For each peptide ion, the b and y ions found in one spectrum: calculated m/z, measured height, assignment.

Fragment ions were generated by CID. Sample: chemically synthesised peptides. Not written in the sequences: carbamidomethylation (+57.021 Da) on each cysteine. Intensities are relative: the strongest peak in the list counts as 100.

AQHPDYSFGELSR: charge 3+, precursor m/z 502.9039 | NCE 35
561.299 | 100 [y5]; 473.706 | 72 [b8 2+]; 375.235 | 41 [y3]; 354.687 | 37 [y6 2+]; 566.738 | 35 [b10 2+];
400.172 | 22 [b7 2+]; 623.280 | 21 [b11 2+]; 799.337 | 21 [b7]; 708.367 | 19 [y6]; 262.151 | 18 [y2];
281.153 | 12 [y5 2+]; 585.775 | 12 [y10 2+]; 479.735 | 10 [y8 2+]; 666.796 | 10 [b12 2+]; 946.405 | 10 [b8];
712.305 | 8 [b6]; 175.119 | 5 [y1]; 398.203 | 5 [y7 2+]; 549.242 | 4 [b5]; 356.656 | 3 [b6 2+];
654.304 | 3 [y11 2+]; 200.103 | 2 [b2]; 337.162 | 2 [b3]; 718.334 | 2 [y12 2+]; 795.400 | 2 [y7];
1003.427 | 2 [b9]; 252.642 | 1 [y4 2+]

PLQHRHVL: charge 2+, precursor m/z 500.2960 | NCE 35
434.749 | 100 [b7 2+]; 385.214 | 41 [b6 2+]; 395.228 | 17 [y6 2+]; 789.448 | 17 [y6]; 451.770 | 16 [y7 2+];
661.389 | 14 [y5]; 339.203 | 10 [b3]; 632.363 | 9 [b5]; 769.422 | 7 [b6]; 476.262 | 6 [b4];
368.229 | 5 [y3]; 524.330 | 5 [y4]; 211.144 | 4 [b2]; 231.170 | 2 [y2]

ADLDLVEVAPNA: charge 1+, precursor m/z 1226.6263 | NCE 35
926.483 | 100 [b9]; 855.446 | 46 [b8]; 756.377 | 12 [b7]; 627.335 | 8 [b6]; 927.478 | 5 [y9];
528.266 | 3 [b5]; 600.299 | 3 [y6]; 1137.579 | 3 [b11]; 699.367 | 2 [y7]; 812.451 | 1 [y8];
1023.536 | 1 [b10]

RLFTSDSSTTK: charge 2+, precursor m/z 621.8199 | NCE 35
720.367 | 100 [b6]; 523.272 | 71 [y5]; 995.479 | 20 [b9]; 1096.527 | 17 [b10]; 894.432 | 16 [b8];
807.400 | 12 [b7]; 248.160 | 11 [y2]; 349.208 | 6 [y3]; 605.341 | 6 [b5]; 518.309 | 5 [b4];
1086.531 | 5 [y10]; 417.261 | 4 [b3]; 487.227 | 4 [y9 2+]; 826.379 | 4 [y8]; 973.447 | 4 [y9];
436.240 | 3 [y4]; 725.331 | 3 [y7]; 270.192 | 2 [b2]; 404.203 | 2 [b7 2+]; 548.767 | 2 [b10 2+];
638.299 | 2 [y6]